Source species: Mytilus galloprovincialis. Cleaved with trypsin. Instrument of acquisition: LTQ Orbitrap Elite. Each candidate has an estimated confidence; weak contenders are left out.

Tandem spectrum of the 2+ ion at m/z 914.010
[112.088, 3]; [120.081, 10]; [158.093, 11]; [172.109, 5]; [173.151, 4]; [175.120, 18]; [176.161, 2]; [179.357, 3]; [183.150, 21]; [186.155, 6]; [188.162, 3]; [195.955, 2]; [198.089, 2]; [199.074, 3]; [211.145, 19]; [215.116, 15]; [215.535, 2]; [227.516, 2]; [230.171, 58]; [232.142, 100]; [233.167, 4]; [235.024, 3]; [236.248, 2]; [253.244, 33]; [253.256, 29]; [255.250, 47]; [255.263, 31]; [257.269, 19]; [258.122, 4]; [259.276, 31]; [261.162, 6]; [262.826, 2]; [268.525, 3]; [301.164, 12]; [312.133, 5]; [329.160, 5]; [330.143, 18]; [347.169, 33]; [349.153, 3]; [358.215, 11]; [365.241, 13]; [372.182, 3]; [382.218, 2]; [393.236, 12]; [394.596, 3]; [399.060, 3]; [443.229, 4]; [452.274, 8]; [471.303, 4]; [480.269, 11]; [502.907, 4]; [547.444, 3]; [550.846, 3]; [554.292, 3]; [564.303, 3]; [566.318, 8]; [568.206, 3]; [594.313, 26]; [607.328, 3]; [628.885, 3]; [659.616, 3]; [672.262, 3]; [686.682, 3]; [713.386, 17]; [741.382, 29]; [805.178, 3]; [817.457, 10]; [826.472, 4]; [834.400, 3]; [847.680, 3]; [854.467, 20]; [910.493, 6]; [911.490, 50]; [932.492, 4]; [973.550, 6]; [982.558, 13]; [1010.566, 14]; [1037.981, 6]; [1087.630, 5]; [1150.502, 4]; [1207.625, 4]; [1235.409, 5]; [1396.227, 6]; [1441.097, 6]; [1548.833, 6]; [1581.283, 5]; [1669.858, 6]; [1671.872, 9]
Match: [TMT6plex]-YSNFLGVPIFLN[Deamidated]GR (confident, 99%)
Formula: C84[13C]4H132N19[15N]O22; Calculated monoisotopic mass: 1825.9930 Da; Matched intensity: 61%; Observed mass: 1826.005 Da; Order not shown by the fragments: P8-I9, F10-L11
Ions assigned:
y1 +R: 175.120
y2 +G: 232.142
y3 +N[Deamidated]: 347.169
y5 +FL: 607.328
y7 +PI: 817.457
y9 +GV: 973.550
b1 +[TMT6plex]-Y: 393.236
b2 +S: 480.269
b3 +N: 594.313
b4 +F: 741.382
b5 +L: 854.467
b6 +G: 911.490
b7 +V: 1010.566
y1-NH3: 158.093
y2-NH3: 215.116
y3-H2O: 329.160
y3-NH3: 330.143
y4-NH3: 443.229
a1: 365.241
a2: 452.274
a3: 566.318
a4: 713.386
a5: 826.472
a7: 982.558
internal-PI-CO: 183.150
internal-PI: 211.145
internal-FL-CO: 233.167
internal-FL: 261.162
internal-SNF: 349.153
internal-PIF: 358.215
internal-PIFL: 471.303
immonium R-NH3: 112.088
immonium F: 120.081
tag ion: 230.171